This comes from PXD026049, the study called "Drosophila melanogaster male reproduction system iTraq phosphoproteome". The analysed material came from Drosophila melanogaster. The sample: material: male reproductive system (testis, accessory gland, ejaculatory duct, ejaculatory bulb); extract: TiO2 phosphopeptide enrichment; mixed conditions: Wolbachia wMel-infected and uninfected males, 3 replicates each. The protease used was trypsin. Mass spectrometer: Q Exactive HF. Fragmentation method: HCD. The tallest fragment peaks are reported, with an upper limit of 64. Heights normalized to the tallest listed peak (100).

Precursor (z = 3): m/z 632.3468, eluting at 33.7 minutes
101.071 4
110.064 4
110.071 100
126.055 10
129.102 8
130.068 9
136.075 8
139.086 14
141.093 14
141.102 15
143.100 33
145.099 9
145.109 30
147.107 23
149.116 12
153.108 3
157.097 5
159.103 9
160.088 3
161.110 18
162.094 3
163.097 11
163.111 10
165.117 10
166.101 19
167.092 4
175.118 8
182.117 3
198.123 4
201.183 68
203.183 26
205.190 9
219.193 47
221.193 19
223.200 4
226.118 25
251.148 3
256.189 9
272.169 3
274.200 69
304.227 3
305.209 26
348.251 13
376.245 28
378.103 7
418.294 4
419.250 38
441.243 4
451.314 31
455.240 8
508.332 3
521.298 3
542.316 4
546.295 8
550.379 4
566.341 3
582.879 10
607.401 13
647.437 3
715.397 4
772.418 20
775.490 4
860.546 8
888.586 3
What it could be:
- (+304.21)-NPAGAGHLS(+79.97)VGVK(+304.21) [99%]
Mods: an iTRAQ 8-plex tag on the N-terminus, phosphorylation on S9 and an iTRAQ 8-plex tag on K13
Calculated monoisotopic mass: 1894.0287 Da
Precursor error: -5.4 ppm
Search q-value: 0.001
Protein match: 10 kDa heat shock protein, mitochondrial (anon-WO0140519.48, Q9VFN5)
Observed mass: 1894.019 Da
Ions assigned:
* 110.071 = H immonium
* 226.118 = int(PAG)
* 305.209 = cleaved tag
* 419.250 = b1
* 451.314 = y1
* 455.240 = b7++
* 546.295 = b9-H3PO4++
* 550.379 = y2
* 607.401 = y3
* 715.397 = b5
* 772.418 = b6
* 775.490 = y5-H3PO4